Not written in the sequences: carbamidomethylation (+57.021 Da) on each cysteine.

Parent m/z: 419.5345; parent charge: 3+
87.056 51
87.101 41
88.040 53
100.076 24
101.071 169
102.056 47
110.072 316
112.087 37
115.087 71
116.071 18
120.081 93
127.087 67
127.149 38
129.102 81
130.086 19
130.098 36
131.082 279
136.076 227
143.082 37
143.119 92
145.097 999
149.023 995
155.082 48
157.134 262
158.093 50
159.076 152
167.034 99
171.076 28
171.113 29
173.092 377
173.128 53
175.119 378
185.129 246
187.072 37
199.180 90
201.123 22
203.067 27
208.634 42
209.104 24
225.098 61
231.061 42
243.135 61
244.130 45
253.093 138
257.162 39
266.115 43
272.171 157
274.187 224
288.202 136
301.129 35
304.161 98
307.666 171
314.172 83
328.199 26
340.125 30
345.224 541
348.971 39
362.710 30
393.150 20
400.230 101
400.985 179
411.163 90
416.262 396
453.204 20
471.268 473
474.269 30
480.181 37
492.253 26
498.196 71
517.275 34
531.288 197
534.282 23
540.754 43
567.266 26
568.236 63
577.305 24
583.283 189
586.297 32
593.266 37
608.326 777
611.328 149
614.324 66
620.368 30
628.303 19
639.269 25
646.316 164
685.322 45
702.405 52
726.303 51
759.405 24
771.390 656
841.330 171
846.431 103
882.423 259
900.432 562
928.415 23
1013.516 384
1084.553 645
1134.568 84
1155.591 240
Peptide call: SADHSLDDAAVR - 99%
Formula: C50H81N17O21; Error: +1.9 ppm; Matched intensity: 25%; Cleavages seen: 10 of 11; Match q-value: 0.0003; Measured neutral mass: 1255.582 Da
Peak identities: 88.04 is immonium D, 110.07 is immonium H, 112.09 is immonium R-NH3, 131.08 is a2, 158.09 is y1-NH3, 159.08 is b2, 175.12 is y1, 208.63 is y4^2+, 257.16 is y2-NH3, 274.19 is y2, 328.20 is y3-NH3, 340.13 is int(DHS), 345.22 is y3, 393.15 is b4-H2O, 411.16 is b4, 416.26 is y4, 480.18 is b5-H2O, 492.25 is y9^2+, 498.20 is b5, 531.29 is y5, 540.75 is y10-H2O^2+, 593.27 is b6-H2O, 628.30 is y6-H2O, 646.32 is y6, 726.30 is b7, 759.41 is y7, 841.33 is b8, 846.43 is y8

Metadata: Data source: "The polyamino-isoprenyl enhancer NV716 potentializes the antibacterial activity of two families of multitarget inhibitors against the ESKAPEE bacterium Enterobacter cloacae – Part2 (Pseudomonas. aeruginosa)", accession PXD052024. Sample species: Pseudomonas aeruginosa BWHPSA046. Conditions of this sample: strain: PAO1; material: total cell lysate; extract: streptavidin enrichment of desthiobiotin-clicked proteins. The sample was digested using trypsin. For these measurements the instrument was Q Exactive Plus. Note that fragments of known charge are reported as if singly charged.